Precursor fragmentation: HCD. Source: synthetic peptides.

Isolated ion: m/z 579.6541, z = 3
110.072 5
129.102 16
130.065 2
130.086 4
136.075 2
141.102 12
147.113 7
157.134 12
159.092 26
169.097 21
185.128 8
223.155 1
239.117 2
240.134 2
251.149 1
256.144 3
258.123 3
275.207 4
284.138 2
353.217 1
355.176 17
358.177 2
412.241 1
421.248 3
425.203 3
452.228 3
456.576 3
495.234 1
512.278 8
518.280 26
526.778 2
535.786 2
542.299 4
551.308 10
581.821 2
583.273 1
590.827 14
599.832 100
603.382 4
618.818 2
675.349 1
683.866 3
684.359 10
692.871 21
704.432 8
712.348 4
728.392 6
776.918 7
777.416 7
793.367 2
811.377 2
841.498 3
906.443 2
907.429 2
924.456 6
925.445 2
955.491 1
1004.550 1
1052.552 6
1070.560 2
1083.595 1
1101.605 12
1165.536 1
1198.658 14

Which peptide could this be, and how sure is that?
LAPAWPPYHTGGTIKK
Match confidence: firm, 99%

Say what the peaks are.
imm H = 110.072 | y1-H2O+ = 129.102 | y1-NH3+ = 130.086 | imm Y = 136.075 | int AP-CO = 141.102 | y1+ = 147.113 | a2+ = 157.134 | imm W = 159.092 | int AP = 169.097 | b2+ = 185.128 | int APA = 240.134 | int WP-CO = 256.144 | int AW = 258.123 | y2+ = 275.207 | int WP = 284.138 | b4+ = 353.217 | int PAW = 355.176 | int PPY = 358.177 | y8-H2O++ = 412.241 | y8++ = 421.248 | int PAWP = 452.228 | int PPYH = 495.234 | y14+++ = 518.280 | y10-H2O++ = 542.299 | y10++ = 551.308 | y11-H2O++ = 590.827 | y11++ = 599.832 | y6+ = 603.382 | y12-H2O++ = 683.866 | y12-NH3++ = 684.359 | y12++ = 692.871 | y7+ = 704.432 | int PAWPPY = 712.348 | y13++ = 728.392 | y14++ = 776.918 | y14++ M+1 = 777.416 | y9+ = 1004.550 | y10-H2O+ = 1083.595 | y10+ = 1101.605 | y11+ = 1198.658